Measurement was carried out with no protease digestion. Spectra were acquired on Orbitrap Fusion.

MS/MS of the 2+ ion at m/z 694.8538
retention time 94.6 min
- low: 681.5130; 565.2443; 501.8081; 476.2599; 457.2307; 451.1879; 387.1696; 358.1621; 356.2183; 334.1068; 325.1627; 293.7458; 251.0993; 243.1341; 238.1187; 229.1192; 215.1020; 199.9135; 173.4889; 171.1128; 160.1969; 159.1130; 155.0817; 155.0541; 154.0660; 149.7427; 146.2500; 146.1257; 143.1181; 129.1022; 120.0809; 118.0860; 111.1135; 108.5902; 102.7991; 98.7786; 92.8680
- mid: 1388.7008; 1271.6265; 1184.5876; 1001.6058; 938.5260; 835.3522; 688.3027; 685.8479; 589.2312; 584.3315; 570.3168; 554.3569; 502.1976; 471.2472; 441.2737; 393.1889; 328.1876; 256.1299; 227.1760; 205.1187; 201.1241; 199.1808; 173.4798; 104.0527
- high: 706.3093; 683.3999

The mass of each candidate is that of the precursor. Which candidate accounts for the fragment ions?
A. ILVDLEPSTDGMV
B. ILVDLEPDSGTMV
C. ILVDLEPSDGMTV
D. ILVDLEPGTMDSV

ILVDLEPGTMDSV, option D.

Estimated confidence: 99%
Identified fragments: 104.0527 [immonium M] | 118.0860 [y1] | 155.0817 [int PG] | 199.1808 [a2] | 201.1241 [int DL-28] | 205.1187 [y2] | 215.1020 [int VD] | 227.1760 [b2] | 229.1192 [int DL] | 238.1187 [int PGT-18] | 243.1341 [int LE] | 256.1299 [int PGT] | 328.1876 [int LVD] | 334.1068 [int MDS] | 358.1621 [int DLE] | 387.1696 [int PGTM] | 441.2737 [b4] | 451.1879 [y4] | 457.2307 [int VDLE] | 502.1976 [int PGTMD] | 554.3569 [b5] | 589.2312 [int PGTMDS] | 683.3999 [b6] | 685.8479 [precursor-18^2+] | 688.3027 [y7-18] | 706.3093 [y7] | 835.3522 [y8] | 938.5260 [b9] | 1184.5876 [b11] | 1271.6265 [b12] | 1388.7008 [precursor]